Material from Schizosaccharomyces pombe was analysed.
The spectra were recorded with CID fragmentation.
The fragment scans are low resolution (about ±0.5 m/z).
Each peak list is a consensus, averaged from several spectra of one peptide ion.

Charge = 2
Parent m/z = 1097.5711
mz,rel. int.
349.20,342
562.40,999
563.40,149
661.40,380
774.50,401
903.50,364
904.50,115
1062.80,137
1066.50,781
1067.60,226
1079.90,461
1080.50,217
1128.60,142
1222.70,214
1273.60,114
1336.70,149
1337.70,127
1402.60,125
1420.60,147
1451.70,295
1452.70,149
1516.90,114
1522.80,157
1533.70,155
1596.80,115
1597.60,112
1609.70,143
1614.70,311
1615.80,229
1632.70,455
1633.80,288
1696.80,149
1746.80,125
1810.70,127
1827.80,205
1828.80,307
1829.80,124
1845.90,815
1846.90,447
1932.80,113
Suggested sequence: VALLTSSADNGVYELVNVSSR
How sure: 99%
Modified residues: none
Elemental formula: C94H156N26O34
Theoretical neutral mass: 2193.1277 Da
Explained intensity: 77%
Bonds covered: 13 of 20
Protein's organism: Schizosaccharomyces pombe
Labelled peaks: 349.20 is y3, 562.40 is y5, 661.40 is y6, 774.50 is y7, 903.50 is y8, 1066.50 is y9, 1222.70 is y11, 1336.70 is y12, 1451.70 is y13, 1522.80 is y14, 1609.70 is y15, 1696.80 is y16, 1128.60 is b12, 1420.60 is b14, 1533.70 is b15, 1632.70 is b16, 1746.80 is b17, 1845.90 is b18, 1273.60 is b13-H2O, 1402.60 is b14-H2O, 1516.90 is b15-NH3, 563.40 is y5 13C, 904.50 is y8 13C, 1067.60 is y9 13C, 1337.70 is y12 13C, 1452.70 is y13 13C, 1633.80 is b16 13C, 1846.90 is b18 13C